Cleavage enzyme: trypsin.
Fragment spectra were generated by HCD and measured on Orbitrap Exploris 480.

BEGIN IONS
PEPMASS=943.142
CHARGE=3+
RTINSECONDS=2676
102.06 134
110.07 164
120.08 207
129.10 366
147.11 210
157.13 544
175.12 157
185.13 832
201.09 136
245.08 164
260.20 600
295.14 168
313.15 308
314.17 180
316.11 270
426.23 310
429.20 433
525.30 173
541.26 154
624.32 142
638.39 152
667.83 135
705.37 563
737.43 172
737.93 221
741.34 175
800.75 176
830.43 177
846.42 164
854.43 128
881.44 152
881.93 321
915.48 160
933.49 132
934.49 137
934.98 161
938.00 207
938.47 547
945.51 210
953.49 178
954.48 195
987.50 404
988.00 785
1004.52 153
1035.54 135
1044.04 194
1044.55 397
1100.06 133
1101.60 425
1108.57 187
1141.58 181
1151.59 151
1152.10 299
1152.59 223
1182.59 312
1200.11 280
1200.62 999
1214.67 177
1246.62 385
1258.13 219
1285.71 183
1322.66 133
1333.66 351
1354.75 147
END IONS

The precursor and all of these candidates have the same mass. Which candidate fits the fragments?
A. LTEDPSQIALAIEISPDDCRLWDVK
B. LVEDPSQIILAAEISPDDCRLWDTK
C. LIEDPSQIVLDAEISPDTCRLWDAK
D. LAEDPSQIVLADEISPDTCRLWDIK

The peptide is LAEDPSQIVLADEISPDTCRLWDIK (D). Matched b and y ion counts: 1 for A, 1 for B, 1 for C and 16 for D.

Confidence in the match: secure, 99%
Fragment ions: [(185.13, "b2"), (988.00, "y17(2+) 13C"), (260.20, "y2"), (157.13, "a2"), (429.20, "b4"), (987.50, "y17(2+)"), (1044.55, "y18(2+) 13C"), (1246.62, "y10"), (129.10, "y1-H2O"), (1333.66, "y11"), (426.23, "PSQI internal"), (313.15, "PSQ internal"), (1152.10, "y20(2+) 13C"), (1200.11, "y21(2+)"), (316.11, "AED internal"), (147.11, "y1"), (1044.04, "y18(2+)"), (314.17, "b3"), (953.49, "b9"), (741.34, "b7"), (525.30, "PSQIV internal"), (295.14, "PSQ-H2O internal"), (915.48, "y7-H2O"), (638.39, "PSQIVL internal"), (881.44, "y15(2+)"), (1151.59, "y20(2+)"), (934.49, "y7 13C"), (1035.54, "y18-NH3(2+)"), (102.06, "imm E"), (933.49, "y7"), (854.43, "b8")]